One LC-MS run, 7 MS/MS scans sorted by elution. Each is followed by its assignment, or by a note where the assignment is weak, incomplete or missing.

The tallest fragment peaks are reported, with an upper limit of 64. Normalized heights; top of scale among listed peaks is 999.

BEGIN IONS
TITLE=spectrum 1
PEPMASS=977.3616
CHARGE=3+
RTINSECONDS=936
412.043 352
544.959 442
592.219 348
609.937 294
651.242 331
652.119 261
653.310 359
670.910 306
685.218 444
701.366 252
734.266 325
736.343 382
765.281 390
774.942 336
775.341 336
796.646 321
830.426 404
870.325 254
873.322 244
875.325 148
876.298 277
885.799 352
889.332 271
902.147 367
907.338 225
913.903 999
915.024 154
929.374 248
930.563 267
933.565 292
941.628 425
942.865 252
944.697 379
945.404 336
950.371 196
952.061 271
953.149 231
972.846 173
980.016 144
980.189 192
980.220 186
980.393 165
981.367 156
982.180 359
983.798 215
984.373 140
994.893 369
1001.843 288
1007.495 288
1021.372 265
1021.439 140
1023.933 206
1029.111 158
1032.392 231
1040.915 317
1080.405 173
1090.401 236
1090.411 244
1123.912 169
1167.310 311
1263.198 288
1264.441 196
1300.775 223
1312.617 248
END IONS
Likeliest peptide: DRDYSDHPSGGSYRDSY(ph)ESY(ph)GNSR
Match confidence: very weak, 10%
Also possible: DRDYSDHPSGGSY(ph)RDSYESY(ph)GNSR (very weak, 5%); DRDYSDHPSGGSY(ph)RDSY(ph)ESYGNSR (very weak, 5%); something unlisted (moderate, 80%)
Observed mass: 2929.063 Da
Assigned peaks for the first candidate:
* 734.266 = b6-H2O+
* 889.332 = b7+
* 944.697 = precursor-H3PO4+++
* 972.846 = y16++
* 1021.372 = y17++

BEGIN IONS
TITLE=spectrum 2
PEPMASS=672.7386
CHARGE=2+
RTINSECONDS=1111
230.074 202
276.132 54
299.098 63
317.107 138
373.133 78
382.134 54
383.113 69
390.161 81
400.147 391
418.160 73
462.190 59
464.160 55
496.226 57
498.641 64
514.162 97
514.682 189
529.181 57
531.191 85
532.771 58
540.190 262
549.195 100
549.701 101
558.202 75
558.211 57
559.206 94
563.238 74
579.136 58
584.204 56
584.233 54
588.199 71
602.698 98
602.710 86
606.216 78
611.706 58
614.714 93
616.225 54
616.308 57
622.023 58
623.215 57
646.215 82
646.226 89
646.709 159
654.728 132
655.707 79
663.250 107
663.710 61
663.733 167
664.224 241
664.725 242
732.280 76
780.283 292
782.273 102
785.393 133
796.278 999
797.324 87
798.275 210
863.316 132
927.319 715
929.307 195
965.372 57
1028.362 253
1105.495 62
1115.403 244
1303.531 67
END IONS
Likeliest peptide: DNSTMGY(ph)M(ox)MAK
Match confidence: weak, 55%
Also possible: DNSTMGY(ph)MM(ox)AK (weak, 45%)
Observed mass: 1343.463 Da
Assigned peaks for the first candidate:
* 230.074 = b2+
* 299.098 = b3-H2O+
* 317.107 = b3+
* 390.161 = a4+
* 400.147 = b4-H2O+
* 418.160 = b4+
* 464.160 = y7++
* 496.226 = y4+
* 514.682 = y8++
* 531.191 = b5-H2O+
* 549.195 = b5+
* 558.202 = y9++
* 579.136 = int MGY(ph)M(ox)
* 588.199 = b6-H2O+
* 606.216 = b6+
* 663.733 = precursor-H2O++
* 664.224 = precursor-NH3++
* 664.725 = precursor-NH3++ isotope
* 732.280 = y6-CH4SO+
* 796.278 = y6+
* 863.316 = y7-CH4SO+
* 927.319 = y7+
* 1028.362 = y8+
* 1115.403 = y9+

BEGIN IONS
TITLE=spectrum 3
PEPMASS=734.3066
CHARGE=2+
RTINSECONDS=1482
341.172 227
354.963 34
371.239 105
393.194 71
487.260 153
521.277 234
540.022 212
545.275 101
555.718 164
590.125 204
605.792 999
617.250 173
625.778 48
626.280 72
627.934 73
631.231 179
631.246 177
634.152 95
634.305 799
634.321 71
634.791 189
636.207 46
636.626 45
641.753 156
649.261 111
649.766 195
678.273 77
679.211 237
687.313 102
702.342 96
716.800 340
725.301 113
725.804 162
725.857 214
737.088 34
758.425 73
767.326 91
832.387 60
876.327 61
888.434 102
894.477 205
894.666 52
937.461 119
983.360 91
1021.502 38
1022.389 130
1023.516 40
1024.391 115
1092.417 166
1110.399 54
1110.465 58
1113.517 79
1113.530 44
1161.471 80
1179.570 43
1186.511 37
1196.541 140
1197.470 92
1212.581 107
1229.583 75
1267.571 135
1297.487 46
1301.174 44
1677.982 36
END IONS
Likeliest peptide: GITSSEEY(ph)TLC(cam)K
Match confidence: strong, 85%
Also possible: something unlisted (very weak, 15%)
Mods: phosphorylation on Y8 and carbamidomethylation on C11; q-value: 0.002; Observed mass: 1466.599 Da
Assigned peaks:
* 521.277 = y4+
* 649.261 = y10++
* 725.301 = precursor-H2O++
* 725.804 = precursor-NH3++
* 876.327 = y6-NH3+
* 1022.389 = y7+
* 1092.417 = y8-NH3+
* 1161.471 = b10+
* 1297.487 = y10+
Probably co-isolated: SLGPPQGEEDSVPR (2+, m/z 734.36): y3+ 371.239, y6+ 702.342, y10+ 1113.517, b12+ 1196.541

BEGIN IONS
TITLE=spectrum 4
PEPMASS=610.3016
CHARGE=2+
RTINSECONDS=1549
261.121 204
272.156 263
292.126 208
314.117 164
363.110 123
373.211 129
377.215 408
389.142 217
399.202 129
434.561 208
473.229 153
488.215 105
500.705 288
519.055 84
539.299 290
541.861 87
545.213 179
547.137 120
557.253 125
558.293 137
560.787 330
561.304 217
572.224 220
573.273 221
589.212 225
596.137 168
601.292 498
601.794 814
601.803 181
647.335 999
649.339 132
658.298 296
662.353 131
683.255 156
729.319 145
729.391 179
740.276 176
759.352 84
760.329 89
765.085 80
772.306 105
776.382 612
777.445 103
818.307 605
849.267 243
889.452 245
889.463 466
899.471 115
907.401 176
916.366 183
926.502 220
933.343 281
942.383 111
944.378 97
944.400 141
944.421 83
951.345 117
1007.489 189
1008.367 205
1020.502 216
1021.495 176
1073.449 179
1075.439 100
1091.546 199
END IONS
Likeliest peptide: QAMLENASDIK
Match confidence: very strong, 99%
Mods: none; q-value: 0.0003; Observed mass: 1218.589 Da
Assigned peaks:
* 314.117 = b3-NH3+
* 488.215 = int MLEN
* 573.273 = b5+
* 601.292 = precursor-H2O++
* 601.794 = precursor-NH3++
* 647.335 = y6+
* 759.352 = y7-NH3+
* 776.382 = y7+
* 889.463 = y8+
* 942.383 = b9-H2O+
* 1020.502 = y9+
* 1091.546 = y10+

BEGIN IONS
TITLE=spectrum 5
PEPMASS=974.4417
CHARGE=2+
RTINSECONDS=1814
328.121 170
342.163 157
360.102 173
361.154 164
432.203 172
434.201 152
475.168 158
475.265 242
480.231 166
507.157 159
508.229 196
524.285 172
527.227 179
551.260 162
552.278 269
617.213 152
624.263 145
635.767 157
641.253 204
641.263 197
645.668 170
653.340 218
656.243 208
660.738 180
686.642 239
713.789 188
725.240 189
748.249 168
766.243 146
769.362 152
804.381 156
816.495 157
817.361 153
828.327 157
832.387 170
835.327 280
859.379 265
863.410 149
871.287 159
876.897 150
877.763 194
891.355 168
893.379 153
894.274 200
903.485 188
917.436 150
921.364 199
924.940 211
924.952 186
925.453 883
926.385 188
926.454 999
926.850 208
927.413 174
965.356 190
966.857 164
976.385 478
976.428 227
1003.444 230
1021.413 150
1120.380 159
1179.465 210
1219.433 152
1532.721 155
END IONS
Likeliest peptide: LENVSQLS(ph)LDKS(ph)PTEK
Match confidence: weak, 40%
Also possible: LENVSQLS(ph)LDKSPT(ph)EK (very weak, 10%); LENVS(ph)QLSLDKS(ph)PTEK (very weak, 5%); something unlisted (weak, 45%)
Observed mass: 1946.869 Da
Assigned peaks for the first candidate:
* 641.253 = y5+
* 769.362 = y6+
* 804.381 = y14-H3PO4++
* 925.453 = precursor-H3PO4++

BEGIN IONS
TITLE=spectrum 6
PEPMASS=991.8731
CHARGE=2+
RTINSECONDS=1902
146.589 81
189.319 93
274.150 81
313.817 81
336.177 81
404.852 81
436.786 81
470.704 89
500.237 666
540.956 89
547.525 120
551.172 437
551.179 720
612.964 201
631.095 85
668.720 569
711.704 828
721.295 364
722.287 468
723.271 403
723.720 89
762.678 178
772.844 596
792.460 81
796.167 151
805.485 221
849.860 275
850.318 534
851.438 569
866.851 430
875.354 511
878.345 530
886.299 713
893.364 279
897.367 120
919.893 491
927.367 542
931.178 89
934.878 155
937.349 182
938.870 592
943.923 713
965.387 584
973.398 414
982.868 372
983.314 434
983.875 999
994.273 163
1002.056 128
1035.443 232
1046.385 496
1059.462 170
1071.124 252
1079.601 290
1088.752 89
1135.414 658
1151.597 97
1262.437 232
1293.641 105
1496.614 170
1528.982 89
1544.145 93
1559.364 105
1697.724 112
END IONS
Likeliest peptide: MGMAC(cam)GLESGSC(cam)S(ph)AEDLK
Match confidence: weak, 50%
Also possible: MGMAC(cam)GLESGS(ph)C(cam)SAEDLK (very weak, 10%); something unlisted (weak, 40%)
Observed mass: 1981.732 Da
Assigned peaks for the first candidate:
* 551.179 = b5+
* 721.295 = b7+
* 850.318 = b8+
* 937.349 = b9+
* 982.868 = precursor-H2O++
* 1035.443 = y10-H3PO4+
* 1046.385 = y9+
* 1262.437 = y11+

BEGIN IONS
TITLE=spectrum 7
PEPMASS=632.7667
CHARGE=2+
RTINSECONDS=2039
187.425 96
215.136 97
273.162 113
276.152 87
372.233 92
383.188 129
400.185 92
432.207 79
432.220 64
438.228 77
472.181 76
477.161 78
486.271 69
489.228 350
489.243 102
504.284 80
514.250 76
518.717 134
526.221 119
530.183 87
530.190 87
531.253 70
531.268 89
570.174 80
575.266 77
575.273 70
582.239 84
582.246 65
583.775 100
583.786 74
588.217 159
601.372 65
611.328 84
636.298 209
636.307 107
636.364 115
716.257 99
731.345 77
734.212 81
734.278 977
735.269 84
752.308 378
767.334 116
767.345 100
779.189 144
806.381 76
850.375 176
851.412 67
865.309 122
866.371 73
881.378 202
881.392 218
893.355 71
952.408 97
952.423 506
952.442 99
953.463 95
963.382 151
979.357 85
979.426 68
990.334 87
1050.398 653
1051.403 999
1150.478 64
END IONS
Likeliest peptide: TIANMFGS(ph)SEK
Match confidence: moderate, 65%
Also possible: TIANMFGSS(ph)EK (very weak, 35%)
Observed mass: 1263.519 Da
Assigned peaks for the first candidate:
* 215.136 = b2+
* 276.152 = y2+
* 383.188 = b4-NH3+
* 432.207 = y4-H3PO4+
* 489.228 = y5-H3PO4+
* 530.183 = y4+
* 531.253 = b5+
* 570.174 = y5-NH3+
* 582.246 = y10++
* 583.775 = precursor-H3PO4++
* 636.298 = y6-H3PO4+
* 716.257 = y6-H2O+
* 734.278 = y6+
* 767.334 = y7-H3PO4+
* 865.309 = y7+
* 881.378 = y8-H3PO4+
* 952.423 = y9-H3PO4+
* 979.357 = y8+
* 1050.398 = y9+

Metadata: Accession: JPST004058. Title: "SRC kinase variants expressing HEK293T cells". This sample is of Homo sapiens origin. Experimental condition: strain: HEK293T; material: cell lysate; extract: TiO2 phosphopeptide enrichment. The protein sample was treated with trypsin for digestion.